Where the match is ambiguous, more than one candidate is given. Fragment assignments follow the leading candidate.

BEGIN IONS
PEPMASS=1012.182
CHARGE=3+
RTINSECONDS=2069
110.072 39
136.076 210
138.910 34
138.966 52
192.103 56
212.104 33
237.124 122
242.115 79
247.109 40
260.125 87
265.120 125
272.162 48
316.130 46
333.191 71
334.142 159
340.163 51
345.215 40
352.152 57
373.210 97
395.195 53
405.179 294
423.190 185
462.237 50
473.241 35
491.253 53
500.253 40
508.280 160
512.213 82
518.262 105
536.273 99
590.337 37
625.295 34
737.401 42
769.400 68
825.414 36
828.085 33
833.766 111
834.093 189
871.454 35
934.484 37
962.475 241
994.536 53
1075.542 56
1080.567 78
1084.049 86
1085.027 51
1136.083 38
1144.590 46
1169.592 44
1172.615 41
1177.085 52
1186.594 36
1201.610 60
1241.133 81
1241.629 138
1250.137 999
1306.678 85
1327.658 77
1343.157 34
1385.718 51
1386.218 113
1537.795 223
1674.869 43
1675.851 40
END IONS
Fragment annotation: y(2) +WK 333.191, y(3) +E 462.237, y(4) +K 590.337, y(5) +F 737.401, y(9) 1169.592, y(11) +GT 1327.658, y(13) +PI 1537.795, y(13)^2 769.400, y(14) +H 1674.869, y(17)^2 +LSL 994.536, y(19)^2 +GD 1080.567, y(20)^2 +Q 1144.590, y(21)^2 +N 1201.610, y(22)^2 +P 1250.137, y(23)^2 +L 1306.678, y(25)^2 +SA 1385.718, b(2) +YT 265.120, b(3) +S 352.152, b(4) +A 423.190, b(5) +L 536.273, b(21)^2 1084.049, y(20)-NH3^2 1136.083, y(22)-H2O^2 1241.133, y(22)-NH3^2 1241.629, b(2)-H2O 247.109, b(3)-H2O 334.142, b(4)-H2O 405.179, b(5)-H2O 518.262, b(21)-NH3^2 1075.542, b(25)-NH3^2 1343.157, a(2) 237.124, a(4) 395.195, a(5) 508.280, internal PN 212.104, internal TSA-H2O 242.115, internal TSA 260.125, internal SAL 272.162, internal EW 316.130, internal PNQ 340.163, internal TSAL 373.210, internal PNQGD 512.213, internal PNQGDL 625.295, Imm-H 110.072, Imm-Y 136.076, y(25)^2 iso1 1386.218
Peptide call: YTSALPNQGDLSLHPIGTGPFMFKEWK
Chance of being right: 99%
PTMs: none | Calculated mass: 3033.5059 Da | Explained intensity: 80% | From protein: Heme-binding protein A (DEACI_2838, A0A8S0Y3K4) | Location: 209-235 | Protein's organism: Acididesulfobacillus acetoxydans | Observed mass: 3033.524 Da

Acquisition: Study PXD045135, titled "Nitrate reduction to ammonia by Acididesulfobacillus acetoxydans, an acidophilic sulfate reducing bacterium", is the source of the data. Source species: Acididesulfobacillus acetoxydans. Experimental condition: strain: DSM 29876; material: cells; medium: anoxic basal medium with glycerol and yeast extract; time: mid-exponential phase; treatment: nitrate as electron acceptor (20 mM nitrate). Protein digestion was performed with trypsin. Instrument: Orbitrap Exploris 480 (fragmentation by HCD).